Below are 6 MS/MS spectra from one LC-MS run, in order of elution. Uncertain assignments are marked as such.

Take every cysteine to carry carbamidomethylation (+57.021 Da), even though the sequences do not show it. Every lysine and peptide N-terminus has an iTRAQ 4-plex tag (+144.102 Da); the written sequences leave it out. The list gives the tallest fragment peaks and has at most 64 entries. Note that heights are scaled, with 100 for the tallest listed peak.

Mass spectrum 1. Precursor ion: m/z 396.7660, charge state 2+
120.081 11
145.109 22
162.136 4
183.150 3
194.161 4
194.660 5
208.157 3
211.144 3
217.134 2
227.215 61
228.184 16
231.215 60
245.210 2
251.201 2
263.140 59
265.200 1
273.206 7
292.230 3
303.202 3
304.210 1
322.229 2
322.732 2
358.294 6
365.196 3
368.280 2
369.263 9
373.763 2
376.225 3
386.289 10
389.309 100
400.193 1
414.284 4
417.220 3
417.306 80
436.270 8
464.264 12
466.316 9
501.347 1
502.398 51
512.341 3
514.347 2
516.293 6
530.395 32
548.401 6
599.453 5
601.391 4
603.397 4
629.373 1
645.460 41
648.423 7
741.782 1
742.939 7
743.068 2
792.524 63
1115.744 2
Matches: no reliable match

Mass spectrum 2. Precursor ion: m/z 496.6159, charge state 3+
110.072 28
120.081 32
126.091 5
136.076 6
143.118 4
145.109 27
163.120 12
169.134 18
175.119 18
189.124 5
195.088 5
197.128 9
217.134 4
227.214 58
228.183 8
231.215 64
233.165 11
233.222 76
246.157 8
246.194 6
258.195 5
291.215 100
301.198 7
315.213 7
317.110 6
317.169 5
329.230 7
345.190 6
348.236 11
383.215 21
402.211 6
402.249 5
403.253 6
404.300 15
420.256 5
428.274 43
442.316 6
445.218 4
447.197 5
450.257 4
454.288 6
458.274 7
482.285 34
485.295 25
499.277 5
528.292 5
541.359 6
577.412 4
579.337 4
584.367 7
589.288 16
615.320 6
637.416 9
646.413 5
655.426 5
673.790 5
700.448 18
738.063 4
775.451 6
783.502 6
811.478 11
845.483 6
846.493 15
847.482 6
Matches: unassigned

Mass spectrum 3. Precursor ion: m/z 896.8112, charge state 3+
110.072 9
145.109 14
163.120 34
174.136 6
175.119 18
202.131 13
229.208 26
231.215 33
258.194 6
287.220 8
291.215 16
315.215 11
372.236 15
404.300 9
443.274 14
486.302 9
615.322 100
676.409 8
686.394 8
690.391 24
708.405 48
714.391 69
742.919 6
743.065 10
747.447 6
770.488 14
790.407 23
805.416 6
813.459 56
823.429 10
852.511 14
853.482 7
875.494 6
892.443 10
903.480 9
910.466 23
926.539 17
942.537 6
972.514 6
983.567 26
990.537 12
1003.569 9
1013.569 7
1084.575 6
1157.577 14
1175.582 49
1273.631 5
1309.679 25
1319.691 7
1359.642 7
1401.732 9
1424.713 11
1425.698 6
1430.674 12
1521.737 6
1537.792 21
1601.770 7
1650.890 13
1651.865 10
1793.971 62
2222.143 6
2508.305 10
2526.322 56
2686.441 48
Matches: unidentified

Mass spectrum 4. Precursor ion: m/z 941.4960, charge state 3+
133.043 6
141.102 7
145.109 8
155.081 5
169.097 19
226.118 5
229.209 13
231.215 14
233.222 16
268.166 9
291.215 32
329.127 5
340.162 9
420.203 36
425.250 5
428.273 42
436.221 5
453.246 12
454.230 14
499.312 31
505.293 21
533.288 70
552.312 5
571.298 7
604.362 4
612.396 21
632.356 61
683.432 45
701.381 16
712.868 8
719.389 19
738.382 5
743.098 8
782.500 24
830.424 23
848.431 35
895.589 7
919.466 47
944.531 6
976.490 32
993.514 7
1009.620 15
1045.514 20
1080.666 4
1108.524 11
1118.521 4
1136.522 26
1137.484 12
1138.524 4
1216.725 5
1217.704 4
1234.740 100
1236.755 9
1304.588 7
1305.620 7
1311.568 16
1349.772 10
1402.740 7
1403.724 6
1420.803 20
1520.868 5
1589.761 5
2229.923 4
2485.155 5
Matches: unknown
A peptide near this m/z would explain some peaks: SMGIVSEAGCPAVADPGANLVALAHK (3+), giving 291.215 -> y1 | 420.203 -> b3 | 428.273 -> y2 | 499.312 -> y3 | 533.288 -> b4 | 612.396 -> y4 | 632.356 -> b5 | 683.432 -> y5 | 719.389 -> b6 | 782.500 -> y6 | 848.431 -> b7 | 895.589 -> y7 | 919.466 -> b8 | 976.490 -> b9 | 1080.666 -> y9 | 1136.522 -> b10 | 1234.740 -> y11 | 1349.772 -> y12 | 1420.803 -> y13

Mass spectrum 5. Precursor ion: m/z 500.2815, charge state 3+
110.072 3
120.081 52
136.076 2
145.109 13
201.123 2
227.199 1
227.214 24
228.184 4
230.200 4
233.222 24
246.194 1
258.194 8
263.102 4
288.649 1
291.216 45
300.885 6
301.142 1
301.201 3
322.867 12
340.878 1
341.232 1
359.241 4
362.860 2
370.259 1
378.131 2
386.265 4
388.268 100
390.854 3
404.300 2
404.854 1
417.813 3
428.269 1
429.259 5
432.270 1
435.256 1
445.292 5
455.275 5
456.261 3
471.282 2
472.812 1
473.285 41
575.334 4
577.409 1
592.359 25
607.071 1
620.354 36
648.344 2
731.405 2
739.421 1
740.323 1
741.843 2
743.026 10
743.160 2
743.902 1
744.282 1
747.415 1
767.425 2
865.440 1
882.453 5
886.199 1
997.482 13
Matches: unassigned

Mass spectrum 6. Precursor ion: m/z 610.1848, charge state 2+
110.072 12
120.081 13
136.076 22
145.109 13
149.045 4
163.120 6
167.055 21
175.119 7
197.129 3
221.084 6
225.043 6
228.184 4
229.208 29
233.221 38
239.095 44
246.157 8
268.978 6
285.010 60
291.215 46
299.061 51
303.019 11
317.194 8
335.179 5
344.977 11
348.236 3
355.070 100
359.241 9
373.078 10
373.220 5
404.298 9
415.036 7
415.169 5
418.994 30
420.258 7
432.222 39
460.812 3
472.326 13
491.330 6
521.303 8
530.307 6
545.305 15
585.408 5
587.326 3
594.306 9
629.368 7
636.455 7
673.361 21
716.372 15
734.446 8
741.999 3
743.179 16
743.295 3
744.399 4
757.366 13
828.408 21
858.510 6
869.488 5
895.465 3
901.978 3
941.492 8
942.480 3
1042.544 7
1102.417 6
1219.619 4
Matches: none found

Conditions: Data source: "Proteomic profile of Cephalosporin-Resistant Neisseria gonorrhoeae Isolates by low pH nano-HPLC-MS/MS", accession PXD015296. Sample source (organism): Neisseria gonorrhoeae. Sample details: material: cells; medium: GC agar; time: 20 h growth; extract: whole-cell lysate, tryptic peptides; itraq channels: reference strain ATCC 49226 (114) and three cephalosporin-resistant clinical isolates (115, 116, 117). enzyme=trypsin. For these measurements the instrument was Q Exactive.